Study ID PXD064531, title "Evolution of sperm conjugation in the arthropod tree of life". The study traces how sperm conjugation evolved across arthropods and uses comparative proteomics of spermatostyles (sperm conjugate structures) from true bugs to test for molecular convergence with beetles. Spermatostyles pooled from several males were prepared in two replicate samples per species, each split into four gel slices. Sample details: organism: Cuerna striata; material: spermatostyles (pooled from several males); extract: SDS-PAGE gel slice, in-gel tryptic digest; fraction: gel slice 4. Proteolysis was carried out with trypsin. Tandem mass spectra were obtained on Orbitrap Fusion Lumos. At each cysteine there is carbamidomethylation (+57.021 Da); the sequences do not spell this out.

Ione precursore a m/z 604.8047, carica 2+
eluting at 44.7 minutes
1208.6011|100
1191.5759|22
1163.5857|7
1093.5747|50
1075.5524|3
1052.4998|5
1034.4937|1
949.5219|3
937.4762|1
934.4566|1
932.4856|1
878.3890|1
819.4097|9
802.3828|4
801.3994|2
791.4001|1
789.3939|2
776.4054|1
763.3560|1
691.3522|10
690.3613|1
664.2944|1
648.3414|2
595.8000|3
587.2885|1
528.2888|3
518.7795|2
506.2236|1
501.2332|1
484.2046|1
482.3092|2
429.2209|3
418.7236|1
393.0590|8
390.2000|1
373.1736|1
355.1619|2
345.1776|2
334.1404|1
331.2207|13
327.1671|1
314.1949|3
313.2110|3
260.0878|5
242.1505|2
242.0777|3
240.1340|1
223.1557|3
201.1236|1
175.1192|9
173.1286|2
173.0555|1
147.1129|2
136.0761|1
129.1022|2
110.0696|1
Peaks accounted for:
y1 +R	175.12
y2 +R	331.22
y6 2+	418.72
y7 +L	949.52
y8 2+ +S	518.78
y9 +G	1093.57
b2 +N(+0.98)G	173.06
b3 +S	260.09
b4 +L	373.17
b5 +Q	501.23
b6 +Y	664.29
b7 +V	763.36
b8 +D	878.39
b9 +R	1034.49
y2-H2O	313.21
y2-NH3	314.19
y3-NH3	429.22
y4-NH3	528.29
y5-NH3	691.35
y6-NH3	819.41
b3-H2O	242.08
b4-H2O	355.16
b5-NH3	484.20
a4	345.18
p-H2O 2+	595.80
p	1208.60
int(SL-CO)	173.13
int(SL)	201.12
int(LQ)	242.15
int(QYVD)	506.22
Y immonium	136.08
Proposed peptide: N(+0.98)GSLQYVDRR, 0.99
Calculated monoisotopic mass: 1207.5945 Da; Matched intensity: 75%; Observed mass: 1207.595 Da; Order taken from the database: none